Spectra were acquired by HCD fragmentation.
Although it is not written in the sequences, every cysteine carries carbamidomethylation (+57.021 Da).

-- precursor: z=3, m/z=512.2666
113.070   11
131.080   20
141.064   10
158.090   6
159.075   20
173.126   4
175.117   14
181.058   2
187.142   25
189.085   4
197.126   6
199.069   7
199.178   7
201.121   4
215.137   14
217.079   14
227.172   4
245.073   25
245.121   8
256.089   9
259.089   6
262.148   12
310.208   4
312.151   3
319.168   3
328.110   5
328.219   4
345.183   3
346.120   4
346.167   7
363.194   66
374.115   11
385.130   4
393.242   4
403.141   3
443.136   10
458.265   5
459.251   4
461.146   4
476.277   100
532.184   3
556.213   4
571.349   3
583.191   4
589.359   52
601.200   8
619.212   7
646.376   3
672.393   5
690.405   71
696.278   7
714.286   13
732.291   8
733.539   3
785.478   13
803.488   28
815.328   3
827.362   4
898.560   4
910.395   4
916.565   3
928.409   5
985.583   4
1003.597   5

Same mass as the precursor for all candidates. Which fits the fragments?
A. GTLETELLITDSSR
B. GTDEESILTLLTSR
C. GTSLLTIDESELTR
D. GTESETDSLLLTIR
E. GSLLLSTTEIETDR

B, i.e. GTDEESILTLLTSR.

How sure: confident
Marked peaks: {"131.08": "a2", "141.06": "b2-H2O", "158.09": "y1-NH3", "159.08": "b2", "173.13": "internal SI-CO", "175.12": "y1", "187.14": "internal LT-CO", "189.09": "internal TS", "197.13": "internal LT-H2O", "199.07": "internal TD-H2O", "199.18": "internal IL-CO", "201.12": "internal SI", "215.14": "internal LT", "217.08": "internal TD", "227.17": "internal IL", "245.07": "internal DE", "245.12": "y2-NH3", "256.09": "b3-H2O", "259.09": "internal EE", "262.15": "y2", "310.21": "internal ILT-H2O", "328.11": "internal TDE-H2O", "328.22": "internal ILT", "345.18": "y3-H2O", "346.12": "internal TDE", "346.17": "y3-NH3", "363.19": "y3", "374.12": "internal DEE", "385.13": "b4-H2O", "393.24": "y7-H2O 2+", "403.14": "b4", "458.27": "y4-H2O", "459.25": "y4-NH3", "461.15": "internal DEES", "476.28": "y4", "532.18": "b5", "571.35": "y5-H2O", "589.36": "y5", "601.20": "b6-H2O", "619.21": "b6", "672.39": "y6-H2O", "690.41": "y6", "714.29": "b7-H2O", "732.29": "b7", "785.48": "y7-H2O", "803.49": "y7", "827.36": "b8-H2O", "898.56": "y8-H2O", "916.57": "y8", "928.41": "b9-H2O", "985.58": "y9-H2O", "1003.60": "y9"}